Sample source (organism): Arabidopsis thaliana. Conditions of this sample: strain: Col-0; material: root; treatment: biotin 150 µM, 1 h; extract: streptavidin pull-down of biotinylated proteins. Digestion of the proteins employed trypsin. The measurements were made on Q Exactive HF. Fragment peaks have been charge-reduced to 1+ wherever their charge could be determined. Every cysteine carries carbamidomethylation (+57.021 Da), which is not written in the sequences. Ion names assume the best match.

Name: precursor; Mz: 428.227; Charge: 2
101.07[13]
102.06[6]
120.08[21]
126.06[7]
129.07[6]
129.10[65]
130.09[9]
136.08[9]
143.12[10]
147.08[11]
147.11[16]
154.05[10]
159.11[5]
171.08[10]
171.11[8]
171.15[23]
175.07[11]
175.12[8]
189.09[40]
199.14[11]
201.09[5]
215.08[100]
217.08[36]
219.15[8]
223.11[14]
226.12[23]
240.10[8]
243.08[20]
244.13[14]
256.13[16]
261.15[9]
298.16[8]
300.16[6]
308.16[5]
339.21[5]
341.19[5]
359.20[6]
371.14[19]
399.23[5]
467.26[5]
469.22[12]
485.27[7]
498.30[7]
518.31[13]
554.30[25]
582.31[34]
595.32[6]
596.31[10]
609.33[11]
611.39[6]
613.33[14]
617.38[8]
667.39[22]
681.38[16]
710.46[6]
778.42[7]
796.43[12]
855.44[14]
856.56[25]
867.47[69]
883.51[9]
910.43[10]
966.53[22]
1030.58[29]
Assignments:
- 582.31: y4
- 120.08: imm. F
- 256.13: b3-H2O
- 681.38: y5
- 855.44: prec
- 518.31: y4-CH4SO
- 469.22: y3
- 147.08: a2
- 175.07: b2
- 175.12: y1
- 617.38: y5-CH4SO
- 341.19: y5(2+)
Peptide: SSVLM[Oxidation]FR
Estimated confidence: fairly high
Formula: C37H62N10O11S; Residues whose order the peaks leave open: M5-F6